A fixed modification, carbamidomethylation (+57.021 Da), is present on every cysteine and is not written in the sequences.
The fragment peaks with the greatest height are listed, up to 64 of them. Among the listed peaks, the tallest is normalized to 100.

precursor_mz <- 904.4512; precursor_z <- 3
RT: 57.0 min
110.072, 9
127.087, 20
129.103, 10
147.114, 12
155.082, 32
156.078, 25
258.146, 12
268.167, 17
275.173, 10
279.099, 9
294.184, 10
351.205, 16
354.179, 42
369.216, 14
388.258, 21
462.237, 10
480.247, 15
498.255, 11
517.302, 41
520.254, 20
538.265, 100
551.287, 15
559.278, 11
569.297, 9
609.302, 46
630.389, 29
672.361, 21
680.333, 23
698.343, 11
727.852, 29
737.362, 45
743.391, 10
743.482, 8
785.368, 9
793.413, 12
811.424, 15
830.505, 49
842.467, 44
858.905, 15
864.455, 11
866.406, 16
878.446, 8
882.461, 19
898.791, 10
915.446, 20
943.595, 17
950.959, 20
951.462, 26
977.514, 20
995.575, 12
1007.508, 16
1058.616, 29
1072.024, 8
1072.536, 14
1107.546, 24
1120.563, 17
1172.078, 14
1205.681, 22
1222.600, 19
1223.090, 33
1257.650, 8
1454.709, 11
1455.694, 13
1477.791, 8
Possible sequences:
- GPLTEAELALFDPFSKEEGAAPSPTH, probability 99%
Matched intensity: 59%
Backbone bonds with an ion: 17 of 25
Source protein: Sorting nexin-15 (SNX15, Q9NRS6)
Position in protein: 205-230
Neutral mass: 2710.332 Da
Explained peaks: 538.27 -> y5, 609.30 -> y6, 737.36 -> y8, 354.18 -> y3, 155.08 -> b2, 727.85 -> y14++, 951.46 -> y18++ iso1, 156.08 -> y1, 1107.55 -> y21++, 950.96 -> y18++, 520.25 -> y5-H2O, 915.45 -> y17++, 127.09 -> a2, 882.46 -> b9, 1222.60 -> y23++, 268.17 -> b3, 866.41 -> y9, 351.21 -> b4-H2O, 1007.51 -> y19++, 480.25 -> b5-H2O, 811.42 -> b8, 551.29 -> b6-H2O, 858.91 -> y16++, 1172.08 -> y22++, 369.22 -> b4, 258.15 -> int. KE, 793.41 -> b8-H2O, 498.26 -> b5, 864.46 -> b9-H2O, 698.34 -> b7, 1454.71 -> y14, 569.30 -> b6, 785.37 -> y15++, 110.07 -> Imm-H, 1257.65 -> b12, 1072.02 -> y20++

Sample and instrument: The sample under study is from Homo sapiens. MS/MS fragmentation: HCD.